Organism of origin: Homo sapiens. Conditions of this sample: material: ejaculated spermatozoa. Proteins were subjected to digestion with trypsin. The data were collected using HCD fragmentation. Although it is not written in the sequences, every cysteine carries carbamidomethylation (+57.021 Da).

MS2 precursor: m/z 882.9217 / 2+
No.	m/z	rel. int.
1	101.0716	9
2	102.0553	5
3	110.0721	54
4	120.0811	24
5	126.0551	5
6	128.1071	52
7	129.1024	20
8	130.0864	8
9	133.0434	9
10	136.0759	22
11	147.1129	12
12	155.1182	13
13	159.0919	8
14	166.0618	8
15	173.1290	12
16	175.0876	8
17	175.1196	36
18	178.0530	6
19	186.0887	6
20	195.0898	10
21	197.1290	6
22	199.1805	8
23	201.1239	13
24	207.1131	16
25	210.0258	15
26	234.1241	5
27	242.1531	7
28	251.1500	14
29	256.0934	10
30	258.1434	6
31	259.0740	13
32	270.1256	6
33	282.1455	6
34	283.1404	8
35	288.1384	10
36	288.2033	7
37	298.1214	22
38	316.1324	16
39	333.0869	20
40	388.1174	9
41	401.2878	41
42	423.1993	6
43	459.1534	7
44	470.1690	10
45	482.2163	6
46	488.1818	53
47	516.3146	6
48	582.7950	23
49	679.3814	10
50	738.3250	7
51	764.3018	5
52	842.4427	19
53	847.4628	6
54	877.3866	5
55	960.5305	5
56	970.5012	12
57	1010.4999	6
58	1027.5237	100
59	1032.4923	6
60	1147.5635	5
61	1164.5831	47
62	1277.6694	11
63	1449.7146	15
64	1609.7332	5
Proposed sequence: [Acetyl]-ICGDIHGQYYDLLR, probability 0.99
Formula: C78H117N21O24S
Monoisotopic mass: 1763.8301 Da
Mass error: -0.7 ppm
Bond coverage: 12 of 13
Order taken from the database: G3-D4
Peak annotations:
* 101.0716 = immonium Q
* 110.0721 = immonium H
* 128.1071 = a1
* 133.0434 = immonium C(cam)
* 136.0759 = immonium Y
* 175.1196 = y1
* 186.0887 = int. GQ
* 195.0898 = int. HG
* 251.1500 = int. IH
* 288.1384 = a2
* 288.2033 = y2
* 298.1214 = b2-H2O
* 316.1324 = b2
* 333.0869 = int. CGD
* 401.2878 = y3
* 423.1993 = int. GDIH
* 470.1690 = b4-H2O
* 488.1818 = b4
* 516.3146 = y4
* 582.7950 = y9 2+
* 679.3814 = y5
* 738.3250 = b6
* 842.4427 = y6
* 970.5012 = y7
* 1010.4999 = y8-NH3
* 1027.5237 = y8
* 1147.5635 = y9-NH3
* 1164.5831 = y9
* 1277.6694 = y10
* 1449.7146 = y12
* 1609.7332 = y13